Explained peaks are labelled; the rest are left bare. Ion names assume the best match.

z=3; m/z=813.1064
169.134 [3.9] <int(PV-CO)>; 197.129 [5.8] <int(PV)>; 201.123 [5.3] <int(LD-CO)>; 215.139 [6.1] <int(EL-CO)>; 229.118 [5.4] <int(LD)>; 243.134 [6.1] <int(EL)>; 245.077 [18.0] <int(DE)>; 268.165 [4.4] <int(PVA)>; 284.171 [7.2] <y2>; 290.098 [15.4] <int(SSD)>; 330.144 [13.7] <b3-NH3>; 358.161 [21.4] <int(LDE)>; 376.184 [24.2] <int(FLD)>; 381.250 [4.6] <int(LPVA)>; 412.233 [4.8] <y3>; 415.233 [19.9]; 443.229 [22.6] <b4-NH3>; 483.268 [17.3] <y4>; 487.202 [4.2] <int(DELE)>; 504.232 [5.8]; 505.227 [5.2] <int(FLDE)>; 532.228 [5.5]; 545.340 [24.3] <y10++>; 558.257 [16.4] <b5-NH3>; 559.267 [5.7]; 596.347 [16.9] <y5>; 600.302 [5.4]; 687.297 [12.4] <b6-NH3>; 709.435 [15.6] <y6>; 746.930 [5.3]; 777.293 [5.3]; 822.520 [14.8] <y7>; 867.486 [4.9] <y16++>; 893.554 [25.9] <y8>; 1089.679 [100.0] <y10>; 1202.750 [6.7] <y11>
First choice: QAFLDELESSDLPVALLLAQHK
Match confidence: 90%
Error: +3.0 ppm | Matched intensity: 89% | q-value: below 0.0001 | Organism: Homo sapiens | Order not shown by the fragments: Q1-E6, L7-D11, P13-V14, H21-K22

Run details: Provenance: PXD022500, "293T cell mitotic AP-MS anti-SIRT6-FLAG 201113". Source organism: Homo sapiens. Sample conditions: strain: HEK293T; material: cells; treatment: paclitaxel (mitotic arrest); time: mitosis; medium: DMEM with 10% fetal bovine serum; extract: anti-FLAG immunoprecipitation, in-gel digest. The proteins were cleaved with trypsin. Note that the data were acquired on Q Exactive HF with HCD fragmentation.